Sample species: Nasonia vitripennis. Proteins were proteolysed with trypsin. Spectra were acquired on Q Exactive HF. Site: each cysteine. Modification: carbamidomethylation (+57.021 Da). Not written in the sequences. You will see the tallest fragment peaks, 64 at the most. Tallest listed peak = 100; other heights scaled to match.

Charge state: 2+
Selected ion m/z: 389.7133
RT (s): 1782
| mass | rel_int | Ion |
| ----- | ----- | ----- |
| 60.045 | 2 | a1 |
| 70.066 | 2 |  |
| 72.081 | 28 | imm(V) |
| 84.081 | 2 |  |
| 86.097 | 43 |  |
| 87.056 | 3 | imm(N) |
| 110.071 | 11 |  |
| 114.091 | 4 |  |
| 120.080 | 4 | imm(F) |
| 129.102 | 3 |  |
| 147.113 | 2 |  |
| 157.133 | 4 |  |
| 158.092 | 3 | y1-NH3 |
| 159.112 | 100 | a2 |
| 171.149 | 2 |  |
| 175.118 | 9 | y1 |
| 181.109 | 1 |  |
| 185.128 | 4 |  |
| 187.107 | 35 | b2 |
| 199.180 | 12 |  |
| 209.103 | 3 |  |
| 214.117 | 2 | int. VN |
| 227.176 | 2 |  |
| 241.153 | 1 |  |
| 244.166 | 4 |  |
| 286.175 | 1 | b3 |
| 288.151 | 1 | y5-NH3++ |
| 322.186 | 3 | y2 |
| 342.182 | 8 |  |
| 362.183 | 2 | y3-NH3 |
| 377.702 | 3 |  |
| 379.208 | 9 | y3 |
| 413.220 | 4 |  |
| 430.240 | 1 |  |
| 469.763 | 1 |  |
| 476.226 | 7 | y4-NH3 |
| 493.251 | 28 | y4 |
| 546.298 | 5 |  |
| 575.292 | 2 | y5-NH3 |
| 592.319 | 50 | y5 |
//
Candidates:
  SVVNGFR (near certain)
Chemical formula: C34H55N11O10
Mass error: -1.7 ppm
Explained intensity: 70%
Bonds covered: 5 of 6
Protein: Phosphate carrier protein, mitochondrial (A0A7M7GD93)
Residues: 77-83